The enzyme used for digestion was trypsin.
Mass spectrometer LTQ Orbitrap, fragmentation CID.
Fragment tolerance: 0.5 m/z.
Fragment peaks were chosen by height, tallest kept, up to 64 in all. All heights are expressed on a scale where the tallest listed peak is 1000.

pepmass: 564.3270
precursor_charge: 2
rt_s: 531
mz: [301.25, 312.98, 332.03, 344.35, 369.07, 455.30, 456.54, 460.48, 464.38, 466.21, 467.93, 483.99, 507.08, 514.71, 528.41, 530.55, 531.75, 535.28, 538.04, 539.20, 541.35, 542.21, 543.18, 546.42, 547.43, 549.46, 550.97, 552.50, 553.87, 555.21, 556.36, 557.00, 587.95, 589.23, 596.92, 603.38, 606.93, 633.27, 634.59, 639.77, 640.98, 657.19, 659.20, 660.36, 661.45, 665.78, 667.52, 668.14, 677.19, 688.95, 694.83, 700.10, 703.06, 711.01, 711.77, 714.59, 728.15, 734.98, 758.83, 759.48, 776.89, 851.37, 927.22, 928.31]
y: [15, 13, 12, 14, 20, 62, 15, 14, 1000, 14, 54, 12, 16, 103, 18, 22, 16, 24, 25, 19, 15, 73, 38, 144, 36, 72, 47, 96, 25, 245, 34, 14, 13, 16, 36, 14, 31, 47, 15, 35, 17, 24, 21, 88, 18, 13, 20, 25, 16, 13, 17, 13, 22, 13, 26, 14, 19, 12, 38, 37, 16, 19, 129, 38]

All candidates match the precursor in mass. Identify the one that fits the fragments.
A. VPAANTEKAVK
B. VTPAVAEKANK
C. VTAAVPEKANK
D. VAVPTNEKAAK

Which one? B, VTPAVAEKANK. Ion matches (b and y): 3 for A, 12 for B, 8 for C and 6 for D.

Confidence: firm
Peak labels: y9^2+ (464.38) | prec-18^2+ (555.21) | y9 (927.22) | y10^2+ (514.71) | y6 (660.36) | y9 13C (928.31) | y7 (759.48) | b7 (668.14) | y6 13C (661.45)